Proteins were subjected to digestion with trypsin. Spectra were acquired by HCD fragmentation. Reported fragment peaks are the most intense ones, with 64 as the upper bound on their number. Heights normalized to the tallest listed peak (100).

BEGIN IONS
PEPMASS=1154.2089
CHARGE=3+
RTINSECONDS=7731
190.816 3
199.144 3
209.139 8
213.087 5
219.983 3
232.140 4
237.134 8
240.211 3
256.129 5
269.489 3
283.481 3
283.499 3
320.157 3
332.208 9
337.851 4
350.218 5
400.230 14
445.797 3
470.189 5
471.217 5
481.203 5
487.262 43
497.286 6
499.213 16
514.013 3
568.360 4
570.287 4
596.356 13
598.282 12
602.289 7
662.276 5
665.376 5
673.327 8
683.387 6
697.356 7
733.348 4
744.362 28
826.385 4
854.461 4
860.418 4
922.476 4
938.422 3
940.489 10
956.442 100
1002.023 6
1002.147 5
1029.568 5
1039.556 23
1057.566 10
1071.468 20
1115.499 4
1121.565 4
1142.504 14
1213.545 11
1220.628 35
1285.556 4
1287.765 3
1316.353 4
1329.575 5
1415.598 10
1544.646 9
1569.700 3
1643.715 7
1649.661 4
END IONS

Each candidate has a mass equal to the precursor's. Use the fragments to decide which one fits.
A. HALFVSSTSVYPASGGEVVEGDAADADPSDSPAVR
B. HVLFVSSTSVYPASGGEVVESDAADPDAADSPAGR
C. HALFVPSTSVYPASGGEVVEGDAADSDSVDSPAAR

The answer is HVLFVSSTSVYPASGGEVVESDAADPDAADSPAGR, option B. Number of matched b and y ions: 0 for A, 20 for B and 3 for C.

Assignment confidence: confident, 99%
Explained peaks: internal VV at 199.144 | a2+ at 209.139 | internal DP at 213.087 | y2+ at 232.140 | b2+ at 237.134 | internal PAS at 256.129 | b3-H2O+ at 332.208 | b3+ at 350.218 | y4+ at 400.230 | internal PDAAD at 470.189 | y5+ at 487.262 | b4+ at 497.286 | internal PASGGE at 499.213 | a5+ at 568.360 | b5+ at 596.356 | y6+ at 602.289 | b6-H2O+ at 665.376 | y7+ at 673.327 | b6+ at 683.387 | y8+ at 744.362 | b9-H2O+ at 940.489 | y10+ at 956.442 | a10+ at 1029.568 | b10-H2O+ at 1039.556 | b10+ at 1057.566 | y11+ at 1071.468 | y12+ at 1142.504 | y13+ at 1213.545 | b11+ at 1220.628 | y15+ at 1415.598 | y16+ at 1544.646 | y17+ at 1643.715